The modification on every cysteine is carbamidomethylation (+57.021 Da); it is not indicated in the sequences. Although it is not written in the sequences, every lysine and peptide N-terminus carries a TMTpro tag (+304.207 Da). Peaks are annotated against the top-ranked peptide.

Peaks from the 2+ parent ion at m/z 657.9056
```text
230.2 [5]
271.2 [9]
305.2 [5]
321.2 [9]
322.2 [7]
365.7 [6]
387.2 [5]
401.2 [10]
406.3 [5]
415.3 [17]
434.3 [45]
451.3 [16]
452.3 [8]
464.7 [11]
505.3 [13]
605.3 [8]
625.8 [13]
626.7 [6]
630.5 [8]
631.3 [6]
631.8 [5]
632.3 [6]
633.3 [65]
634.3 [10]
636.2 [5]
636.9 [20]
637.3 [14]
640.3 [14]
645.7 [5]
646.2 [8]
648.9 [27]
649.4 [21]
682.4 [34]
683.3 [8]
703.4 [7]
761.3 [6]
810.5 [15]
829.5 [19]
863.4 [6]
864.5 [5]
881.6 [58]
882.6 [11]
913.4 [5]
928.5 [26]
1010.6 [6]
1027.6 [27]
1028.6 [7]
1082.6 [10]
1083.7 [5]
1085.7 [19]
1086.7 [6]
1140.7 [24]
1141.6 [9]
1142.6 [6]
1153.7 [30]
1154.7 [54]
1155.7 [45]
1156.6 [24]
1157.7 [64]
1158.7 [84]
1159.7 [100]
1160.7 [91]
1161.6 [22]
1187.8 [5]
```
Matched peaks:
387.2 → y3 +VIR
682.4 → y6 +PVV
810.5 → y7 +Q
881.6 → y8 +A
434.3 → b1 +E
505.3 → b2 +A
633.3 → b3 +Q
829.5 → b5 +PV
928.5 → b6 +V
1027.6 → b7 +V
1140.7 → b8 +I
271.2 → y2-NH3
1010.6 → b7-NH3
406.3 → a1
605.3 → a3
648.9 → precursor-H2O 2+
634.3 → b3 isotope
683.3 → y6 isotope
882.6 → y8 isotope
1028.6 → b7 isotope
1141.6 → b8 isotope
Candidates:
1. EAQPVVVIR | very strong
PTMs: only the fixed ones
Elemental formula: C53[13C]7H104N14[15N]2O16
Explained intensity: 34%
Bond coverage: 7 of 8
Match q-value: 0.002
Organism: Homo sapiens
Observed mass: 1313.797 Da
Stretches of unproven order: P4-V5

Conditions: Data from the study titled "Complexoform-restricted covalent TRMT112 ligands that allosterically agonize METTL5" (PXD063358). The sample was prepared from Homo sapiens. Sample conditions: strain: Ramos; material: cells; extract: streptavidin enrichment of probe-labelled proteins (protein-directed ABPP); method: TMT multiplex, MS3, Orbitrap; multiplexed conditions: DMSO or competitors FWG-1A, FWG-1B, FWG-2A, FWG-2B (50 µM, 3 h) followed by alkyne probes FWG-3A, FWG-3B, FWG-4A, FWG-4B (10 µM, 1 h); fraction: 06. Digest: trypsin. Acquired with CID fragmentation. Fragment m/z values are accurate only to about 0.5.